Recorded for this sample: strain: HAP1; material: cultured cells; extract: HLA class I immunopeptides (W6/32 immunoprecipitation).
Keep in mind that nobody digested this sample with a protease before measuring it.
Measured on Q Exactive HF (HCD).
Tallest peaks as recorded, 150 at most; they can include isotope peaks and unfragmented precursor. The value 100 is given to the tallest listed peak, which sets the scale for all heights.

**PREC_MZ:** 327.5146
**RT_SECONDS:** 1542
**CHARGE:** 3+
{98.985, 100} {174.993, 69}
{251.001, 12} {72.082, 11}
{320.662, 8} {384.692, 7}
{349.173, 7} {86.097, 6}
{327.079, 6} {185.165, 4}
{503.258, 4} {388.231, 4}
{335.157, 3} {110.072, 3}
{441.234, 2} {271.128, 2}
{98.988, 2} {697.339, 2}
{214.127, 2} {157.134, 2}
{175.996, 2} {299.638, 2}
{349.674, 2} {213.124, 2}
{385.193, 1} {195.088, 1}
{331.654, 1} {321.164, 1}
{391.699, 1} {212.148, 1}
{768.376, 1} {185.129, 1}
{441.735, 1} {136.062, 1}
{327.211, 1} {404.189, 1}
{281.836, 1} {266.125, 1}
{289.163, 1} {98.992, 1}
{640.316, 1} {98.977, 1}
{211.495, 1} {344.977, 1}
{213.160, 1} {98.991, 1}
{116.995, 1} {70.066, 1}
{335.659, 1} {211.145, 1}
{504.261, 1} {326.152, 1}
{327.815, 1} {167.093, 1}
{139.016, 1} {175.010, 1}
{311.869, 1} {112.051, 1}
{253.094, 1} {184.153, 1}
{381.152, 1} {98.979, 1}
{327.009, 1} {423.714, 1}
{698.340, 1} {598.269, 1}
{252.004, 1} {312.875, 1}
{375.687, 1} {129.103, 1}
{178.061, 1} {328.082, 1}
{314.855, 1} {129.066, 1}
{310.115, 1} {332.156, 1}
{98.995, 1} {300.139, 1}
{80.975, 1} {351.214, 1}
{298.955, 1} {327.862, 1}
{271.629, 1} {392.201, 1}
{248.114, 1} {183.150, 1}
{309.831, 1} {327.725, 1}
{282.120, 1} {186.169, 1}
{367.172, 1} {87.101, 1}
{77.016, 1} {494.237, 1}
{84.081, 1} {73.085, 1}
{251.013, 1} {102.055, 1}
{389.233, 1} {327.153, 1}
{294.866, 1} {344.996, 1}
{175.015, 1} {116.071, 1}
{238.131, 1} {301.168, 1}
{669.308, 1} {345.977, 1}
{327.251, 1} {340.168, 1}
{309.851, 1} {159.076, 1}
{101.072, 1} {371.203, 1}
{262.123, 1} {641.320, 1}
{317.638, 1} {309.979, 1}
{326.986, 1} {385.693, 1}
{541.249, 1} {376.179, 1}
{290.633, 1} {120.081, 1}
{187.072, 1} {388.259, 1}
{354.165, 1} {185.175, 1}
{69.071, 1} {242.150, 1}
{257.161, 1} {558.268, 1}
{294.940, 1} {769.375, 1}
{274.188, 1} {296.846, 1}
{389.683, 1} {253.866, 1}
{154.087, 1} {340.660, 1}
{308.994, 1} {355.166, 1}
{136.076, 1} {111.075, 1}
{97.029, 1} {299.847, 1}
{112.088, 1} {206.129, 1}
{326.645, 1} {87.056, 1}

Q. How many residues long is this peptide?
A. 9 amino acid residues.

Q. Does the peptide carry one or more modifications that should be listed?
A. No modifications to list.

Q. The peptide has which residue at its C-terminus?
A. Residue: valine (V).

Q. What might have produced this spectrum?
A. VLAGHDNRV (0.99)

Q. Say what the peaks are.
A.
* 72.082 = V immonium
* 73.085 = V immonium 13C
* 86.097 = L/I immonium
* 87.056 = N immonium
* 87.101 = L/I immonium 13C
* 110.072 = H immonium
* 111.075 = H immonium 13C
* 112.088 = R-NH3 immonium
* 185.165 = a2
* 186.169 = a2 13C
* 213.160 = b2
* 242.150 = LAG internal
* 257.161 = y2-NH3
* 266.125 = AGH internal
* 274.188 = y2
* 310.115 = GHD internal
* 320.662 = y5++
* 321.164 = y5++ 13C
* 340.168 = y6-H2O++
* 340.660 = y6-NH3++
* 349.173 = y6++
* 349.674 = y6++ 13C
* 371.203 = y3-NH3
* 375.687 = y7-H2O++
* 376.179 = y7-NH3++
* 381.152 = AGHD internal
* 384.692 = y7++
* 385.193 = y7++ 13C
* 385.693 = y7++ 13C2
* 388.231 = y3
* 389.233 = y3 13C
* 423.714 = b8-NH3++
* 441.234 = y8++
* 441.735 = y8++ 13C
* 503.258 = y4
* 504.261 = y4 13C
* 640.316 = y5
* 641.320 = y5 13C
* 697.339 = y6
* 698.340 = y6 13C
* 768.376 = y7
* 769.375 = y7 13C

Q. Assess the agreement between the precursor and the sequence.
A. The error is +2.1 ppm relative to the theoretical m/z of 327.5139.

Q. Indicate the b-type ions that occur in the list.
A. b2.

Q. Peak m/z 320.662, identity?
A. That's y5++ at m/z 320.662, in other words the last 5 residues (HDNRV), charge 2+.

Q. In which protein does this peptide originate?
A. Guanine nucleotide-binding protein G(I)/G(S)/G(T) subunit beta-2 (GNB2, P62879), residues 307 to 315 (other genes whose proteins hold it: 2).